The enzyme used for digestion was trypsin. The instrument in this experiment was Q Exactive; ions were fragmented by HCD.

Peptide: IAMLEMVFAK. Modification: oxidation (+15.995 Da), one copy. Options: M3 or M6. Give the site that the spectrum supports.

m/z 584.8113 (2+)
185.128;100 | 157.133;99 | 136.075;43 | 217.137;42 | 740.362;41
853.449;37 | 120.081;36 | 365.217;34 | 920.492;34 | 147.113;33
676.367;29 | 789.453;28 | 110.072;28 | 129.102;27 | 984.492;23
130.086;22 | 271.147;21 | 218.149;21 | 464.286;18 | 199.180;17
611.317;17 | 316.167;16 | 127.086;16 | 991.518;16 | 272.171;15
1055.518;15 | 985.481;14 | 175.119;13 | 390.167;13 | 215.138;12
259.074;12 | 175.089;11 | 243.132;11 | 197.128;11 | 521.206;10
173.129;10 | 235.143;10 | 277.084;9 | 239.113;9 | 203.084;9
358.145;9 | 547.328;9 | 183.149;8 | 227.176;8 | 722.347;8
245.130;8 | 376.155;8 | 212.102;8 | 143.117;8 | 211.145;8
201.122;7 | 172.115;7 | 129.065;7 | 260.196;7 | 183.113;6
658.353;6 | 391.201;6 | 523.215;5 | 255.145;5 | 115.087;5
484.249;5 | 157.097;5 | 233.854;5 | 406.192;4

IAMLEM(ox)VFAK, with M6 as the site. Agreement with y5 at 611.317, y6 at 740.362 and y7 at 853.449 is found for M6 but not for M3.

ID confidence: 99%
Peak identities:
| m/z | ion |
|---|---|
| 120.081 | Imm-F |
| 129.102 | y1-H2O |
| 130.086 | y1-NH3 |
| 147.113 | y1 |
| 157.133 | a2 |
| 175.089 | int(AM-CO) |
| 185.128 | b2 |
| 201.122 | y2-NH3 |
| 203.084 | int(AM) |
| 215.138 | int(LE-CO) |
| 217.137 | int(ML-CO) |
| 218.149 | y2 |
| 243.132 | int(LE) |
| 245.130 | int(ML) |
| 259.074 | int(EM(ox)-H2O) |
| 277.084 | int(EM(ox)) |
| 316.167 | b3 |
| 358.145 | int(EM(ox)V-H2O) |
| 365.217 | y3 |
| 376.155 | int(EM(ox)V) |
| 390.167 | int(LEM(ox)) |
| 464.286 | y4 |
| 521.206 | int(MLEM(ox)) |
| 611.317 | y5 |
| 676.367 | y6-CH4SO |
| 722.347 | y6-H2O |
| 740.362 | y6 |
| 789.453 | y7-CH4SO |
| 853.449 | y7 |
| 920.492 | y8-CH4SO |
| 984.492 | y8 |
| 991.518 | y9-CH4SO |
| 1055.518 | y9 |